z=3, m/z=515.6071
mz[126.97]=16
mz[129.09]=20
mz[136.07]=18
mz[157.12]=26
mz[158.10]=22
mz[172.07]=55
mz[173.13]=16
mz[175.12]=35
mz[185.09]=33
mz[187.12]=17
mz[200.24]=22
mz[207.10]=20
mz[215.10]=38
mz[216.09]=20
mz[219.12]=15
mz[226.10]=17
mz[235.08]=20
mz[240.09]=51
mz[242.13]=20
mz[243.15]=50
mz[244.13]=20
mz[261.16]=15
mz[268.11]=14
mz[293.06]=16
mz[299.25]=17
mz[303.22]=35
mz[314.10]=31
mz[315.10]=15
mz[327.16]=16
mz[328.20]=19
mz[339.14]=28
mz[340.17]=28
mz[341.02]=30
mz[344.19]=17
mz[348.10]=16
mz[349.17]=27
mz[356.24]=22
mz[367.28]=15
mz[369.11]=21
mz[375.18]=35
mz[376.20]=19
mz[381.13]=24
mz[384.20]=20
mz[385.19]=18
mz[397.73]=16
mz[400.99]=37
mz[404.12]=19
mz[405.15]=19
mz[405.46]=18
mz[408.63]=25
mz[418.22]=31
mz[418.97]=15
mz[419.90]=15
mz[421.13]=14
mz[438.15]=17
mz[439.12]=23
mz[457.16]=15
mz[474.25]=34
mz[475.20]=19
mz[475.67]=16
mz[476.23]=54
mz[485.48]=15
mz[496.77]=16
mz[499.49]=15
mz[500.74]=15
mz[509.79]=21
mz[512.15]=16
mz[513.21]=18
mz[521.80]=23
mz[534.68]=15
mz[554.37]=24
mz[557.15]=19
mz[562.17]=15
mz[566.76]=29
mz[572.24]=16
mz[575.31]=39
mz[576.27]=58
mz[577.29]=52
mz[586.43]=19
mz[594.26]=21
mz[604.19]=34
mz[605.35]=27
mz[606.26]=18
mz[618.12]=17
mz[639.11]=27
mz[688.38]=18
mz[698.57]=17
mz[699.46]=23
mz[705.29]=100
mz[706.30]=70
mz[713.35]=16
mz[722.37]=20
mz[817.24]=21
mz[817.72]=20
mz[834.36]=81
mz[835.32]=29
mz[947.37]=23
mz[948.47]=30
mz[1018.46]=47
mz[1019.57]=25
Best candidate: GNLELALETWDRK
Certainty: secure
Mass error: +0.0 ppm
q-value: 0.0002
Taxon: Trichodesmium erythraeum
Peak assignments: 129.09 [y1-H2O], 172.07 [b2], 268.11 [b3-NH3], 303.22 [y2], 356.24 [b7(2+)], 418.22 [y3], 474.25 [y7(2+)], 604.19 [y4], 705.29 [y5], 834.36 [y6], 835.32 [y6 iso1], 947.37 [y7], 1018.46 [y8], 1019.57 [y8 iso1]

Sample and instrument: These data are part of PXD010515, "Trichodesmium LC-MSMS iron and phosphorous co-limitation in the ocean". Organism of origin: Trichodesmium erythraeum IMS101. enzyme=trypsin. Spectrometer: Orbitrap Fusion. Fragment masses are of low resolution, good to about 0.5 m/z.